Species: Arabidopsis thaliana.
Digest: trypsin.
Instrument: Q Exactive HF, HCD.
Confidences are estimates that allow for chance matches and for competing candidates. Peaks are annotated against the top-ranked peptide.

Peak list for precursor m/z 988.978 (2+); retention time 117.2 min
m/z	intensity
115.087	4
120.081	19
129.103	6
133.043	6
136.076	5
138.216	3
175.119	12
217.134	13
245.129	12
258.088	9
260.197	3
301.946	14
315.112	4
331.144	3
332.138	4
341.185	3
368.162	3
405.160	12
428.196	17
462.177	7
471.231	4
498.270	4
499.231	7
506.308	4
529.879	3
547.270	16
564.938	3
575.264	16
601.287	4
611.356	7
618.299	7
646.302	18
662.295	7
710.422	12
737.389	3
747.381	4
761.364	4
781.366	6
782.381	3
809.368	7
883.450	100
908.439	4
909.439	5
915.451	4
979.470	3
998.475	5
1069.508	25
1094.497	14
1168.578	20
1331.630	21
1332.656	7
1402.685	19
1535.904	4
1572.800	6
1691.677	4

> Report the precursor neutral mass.
Take the m/z, subtract 1.00728, multiply what remains by 2, and you get 1975.941 Da.

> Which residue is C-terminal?
Arginine (R)

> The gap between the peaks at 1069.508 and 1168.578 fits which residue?
Gap of 99.070 observed, consistent with residue mass 99.068 for valine (V).

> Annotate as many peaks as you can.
{"175.119": "y1 +R", "883.450": "y7", "998.475": "y8 +D", "1069.508": "y9 +A", "1168.578": "y10 +V", "1331.630": "y11 +Y", "1402.685": "y12 +A", "1572.800": "y14 +GL", "915.451": "y16++ +PC(+57.02)", "245.129": "b2 +FP", "405.160": "b3 +C(+57.02)", "462.177": "b4 +G", "575.264": "b5 +L", "646.302": "b6 +A", "809.368": "b7 +Y", "908.439": "b8 +V", "979.470": "b9 +A", "1094.497": "b10 +D", "217.134": "a2", "547.270": "a5", "781.366": "a7", "315.112": "int(PC(+57.02)G)", "331.144": "int(C(+57.02)GL)", "428.196": "int(PC(+57.02)GL)", "499.231": "int(PC(+57.02)GLA)", "662.295": "int(PC(+57.02)GLAY)", "120.081": "immonium F", "133.043": "immonium C(cam)", "136.076": "immonium Y"}

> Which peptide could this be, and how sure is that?
FPC(+57.02)GLAYVADPGYMLFR (high, 99%)

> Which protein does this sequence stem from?
Protease Do-like 7 (DEGP7, Q8RY22), residues 400 to 416 (not unique: other genes encoding it, 3).